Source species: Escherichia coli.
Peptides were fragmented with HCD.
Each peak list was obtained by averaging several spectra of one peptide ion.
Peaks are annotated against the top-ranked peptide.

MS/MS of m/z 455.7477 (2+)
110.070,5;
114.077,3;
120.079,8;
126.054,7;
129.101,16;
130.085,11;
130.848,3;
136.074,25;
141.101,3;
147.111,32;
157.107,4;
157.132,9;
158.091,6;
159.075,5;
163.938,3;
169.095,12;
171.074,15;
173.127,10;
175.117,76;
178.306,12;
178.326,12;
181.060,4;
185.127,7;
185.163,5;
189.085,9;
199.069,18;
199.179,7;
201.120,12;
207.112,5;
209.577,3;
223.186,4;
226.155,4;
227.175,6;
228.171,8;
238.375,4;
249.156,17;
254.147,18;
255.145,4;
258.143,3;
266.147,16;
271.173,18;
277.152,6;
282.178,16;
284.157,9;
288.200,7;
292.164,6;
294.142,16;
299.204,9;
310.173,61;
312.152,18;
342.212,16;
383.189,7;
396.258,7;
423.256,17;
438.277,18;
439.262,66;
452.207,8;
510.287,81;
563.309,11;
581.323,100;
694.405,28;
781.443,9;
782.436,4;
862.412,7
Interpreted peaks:
y1-H2O: 129.10
y1-NH3: 130.09
imm(Y): 136.07
y1: 147.11
int. LA-CO: 157.13
int. AS: 159.08
int. SL-CO: 173.13
int. LA: 185.13
a2: 189.09
b2-H2O: 199.07
int. SL: 201.12
int. LY-CO: 249.16
int. LY: 277.15
y2-H2O: 292.16
y2: 310.17
b3-H2O: 312.15
b4-H2O: 383.19
y3: 423.26
y4: 510.29
y5-H2O: 563.31
y5: 581.32
y6: 694.41
y7: 781.44
y7+i: 782.44
Suggested sequence: ESLASLYK (very high)
Modifications: none | Calculated mass: 909.4807 Da | Matched intensity: 53% | Cleavages seen: 7 of 7 | Protein match: Xaa-Pro dipeptidase (pepQ, P21165) | Protein's organism: Escherichia coli